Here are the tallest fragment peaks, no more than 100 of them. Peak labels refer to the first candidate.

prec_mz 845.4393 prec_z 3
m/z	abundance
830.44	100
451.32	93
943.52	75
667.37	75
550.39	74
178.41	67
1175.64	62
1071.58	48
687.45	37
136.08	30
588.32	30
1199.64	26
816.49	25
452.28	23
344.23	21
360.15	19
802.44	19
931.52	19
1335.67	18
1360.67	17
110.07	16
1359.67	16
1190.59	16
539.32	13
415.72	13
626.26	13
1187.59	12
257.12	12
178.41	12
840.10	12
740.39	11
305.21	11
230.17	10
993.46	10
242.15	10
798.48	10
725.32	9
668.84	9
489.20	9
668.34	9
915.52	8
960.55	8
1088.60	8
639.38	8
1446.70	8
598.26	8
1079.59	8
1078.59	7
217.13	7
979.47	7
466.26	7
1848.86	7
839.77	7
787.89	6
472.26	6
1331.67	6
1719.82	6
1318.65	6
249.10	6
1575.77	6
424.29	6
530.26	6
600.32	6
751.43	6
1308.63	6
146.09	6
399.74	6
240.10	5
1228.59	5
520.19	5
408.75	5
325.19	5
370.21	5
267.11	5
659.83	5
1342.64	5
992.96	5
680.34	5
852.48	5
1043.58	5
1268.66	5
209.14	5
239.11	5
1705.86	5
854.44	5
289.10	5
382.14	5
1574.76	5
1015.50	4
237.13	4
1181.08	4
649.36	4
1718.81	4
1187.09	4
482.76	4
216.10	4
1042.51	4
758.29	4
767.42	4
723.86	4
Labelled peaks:
ion	m/z
y_1 +K[+304.2071]	451.32
y_2 +V	550.39
y_3 +H	687.45
y_3²⁺	344.23
y_4 +E	816.49
y_4²⁺	408.75
y_5 +D	931.52
y_5²⁺	466.26
y_6 +F	1078.59
y_7 +P	1175.64
y_7²⁺	588.32
y_8 +C[+57.0215]	1335.67
y_8²⁺	668.34
b_1 +[+304.2071]-F	452.28
b_2 +S	539.32
b_3 +Q	667.37
b_4 +Y	830.44
b_5 +L	943.52
b_6 +Q	1071.58
b_7 +Q	1199.64
b_8 +C[+57.0215]	1359.67
b_11 +PFD	1718.81
b_13²⁺ +EH	992.96
b_14²⁺ +V	1042.51
y_4-H2O	798.48
y_4-H2O²⁺	399.74
y_8-NH3	1318.65
y_8-NH3²⁺	659.83
y_9-NH3	1446.70
y_9-NH3²⁺	723.86
y_10-NH3	1574.76
y_10-NH3²⁺	787.89
b_3-H2O	649.36
b_8-NH3	1342.64
a_1	424.29
a_3	639.38
a_4	802.44
a_5	915.52
a_6	1043.58
a_8	1331.67
precursor-NH3³⁺	839.77
internal HV-CO	209.14
internal SQ	216.10
internal HV	237.13
internal EH-CO	239.11
internal LQ	242.15
internal EH-H2O	249.10
internal QQ	257.12
internal EH	267.11
internal QC[+57.0215]	289.10
internal PFD	360.15
internal LQQ	370.21
internal DEH	382.14
internal PFDE	489.20
internal C[+57.0215]PFD	520.19
internal PFDEH	626.26
internal PFDEHV	725.32
immonium H	110.07
immonium Y	136.08
cleaved tag	305.21
y_8²⁺ 13C	668.84
precursor-NH3³⁺ 13C	840.10
b_13²⁺ 13C	993.46
y_6 13C	1079.59
b_8 13C	1360.67
y_10-NH3 13C	1575.77
b_11 13C	1719.82
Proposed peptides: {"[+304.2071]-FSQYLQQC[+57.0215]PFDEHVK[+304.2071]": "very high, 99%"}
PTMs: a TMTpro tag on the N-terminus, carbamidomethylation on C8 and a TMTpro tag on K15
Monoisotopic mass: 2533.2921 Da
Mass error: +1.6 ppm
Share of listed intensity explained: 80%
Backbone bonds with an ion: 14 of 14
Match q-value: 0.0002
Precursor neutral mass: 2533.296 Da

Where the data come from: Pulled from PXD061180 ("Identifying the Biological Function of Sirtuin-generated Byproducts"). Sampled organism(s): Homo sapiens. Recorded for this sample: strain: HCT116; material: cell lysate; extract: soluble fraction after 48-58 °C heat gradient; multiplexed treatments: water control, O-acetyl-ADP-ribose, ADP-ribose, nicotinamide, NAD, AMP (1 mM each). Digestion of the proteins employed trypsin. The instrument was Orbitrap Fusion Lumos, and the fragmentation method was HCD.